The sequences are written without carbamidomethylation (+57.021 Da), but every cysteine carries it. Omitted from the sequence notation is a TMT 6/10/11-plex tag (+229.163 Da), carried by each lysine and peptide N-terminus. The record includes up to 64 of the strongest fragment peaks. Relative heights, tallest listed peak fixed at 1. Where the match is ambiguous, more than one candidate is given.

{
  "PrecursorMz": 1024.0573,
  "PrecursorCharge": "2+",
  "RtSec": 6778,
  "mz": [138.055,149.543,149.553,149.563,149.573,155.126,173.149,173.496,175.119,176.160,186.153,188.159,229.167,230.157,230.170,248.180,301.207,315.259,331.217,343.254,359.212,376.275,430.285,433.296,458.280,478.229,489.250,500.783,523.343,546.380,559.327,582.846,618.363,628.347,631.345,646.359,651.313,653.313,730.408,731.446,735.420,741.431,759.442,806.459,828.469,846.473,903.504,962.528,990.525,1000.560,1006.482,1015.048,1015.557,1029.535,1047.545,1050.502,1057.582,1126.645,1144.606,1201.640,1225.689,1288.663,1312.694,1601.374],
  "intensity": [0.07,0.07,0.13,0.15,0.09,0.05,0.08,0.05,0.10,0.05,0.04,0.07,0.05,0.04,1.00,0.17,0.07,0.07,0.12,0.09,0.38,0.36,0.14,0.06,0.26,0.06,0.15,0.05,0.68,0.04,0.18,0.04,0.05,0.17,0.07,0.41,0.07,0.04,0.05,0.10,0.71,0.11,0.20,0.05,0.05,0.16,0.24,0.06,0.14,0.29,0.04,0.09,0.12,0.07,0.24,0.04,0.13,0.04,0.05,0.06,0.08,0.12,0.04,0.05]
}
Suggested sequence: EVTSISGSGPPAPDFK - firm, 99%
Modified residues: only the fixed ones | Formula: C86[13C]8H149N19[15N]2O29 | Monoisotopic mass: 2046.1039 Da | Share of listed intensity explained: 75% | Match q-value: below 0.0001 | Order not fixed by the main ion series: P13-D14
Fragment ions: 376.275 y1+ | 523.343 y2+ | 735.420 y4+ | 806.459 y5+ | 1000.560 y7+ | 1057.582 y8+ | 1201.640 y10+ | 1288.663 y11+ | 359.212 b1+ | 458.280 b2+ | 559.327 b3+ | 646.359 b4+ | 759.442 b5+ | 846.473 b6+ | 903.504 b7+ | 990.525 b8+ | 1047.545 b9+ | 1144.606 b10+ | 1312.694 b12+ | 628.347 b4-H2O+ | 741.431 b5-H2O+ | 828.469 b6-H2O+ | 1029.535 b9-H2O+ | 331.217 a1+ | 430.285 a2+ | 618.363 a4+ | 731.446 a5+ | 962.528 a8+ | 1015.048 p-H2O++ | 478.229 int PPAPD | 230.170 intact tag | 1015.557 p-H2O++ iso1

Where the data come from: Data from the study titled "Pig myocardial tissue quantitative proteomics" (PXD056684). The sample was sourced from Sus scrofa domesticus. Sample conditions: strain: Large White; material: myocardial tissue. The enzyme used for digestion was trypsin. The instrument in this experiment was Orbitrap Fusion; ions were fragmented by HCD.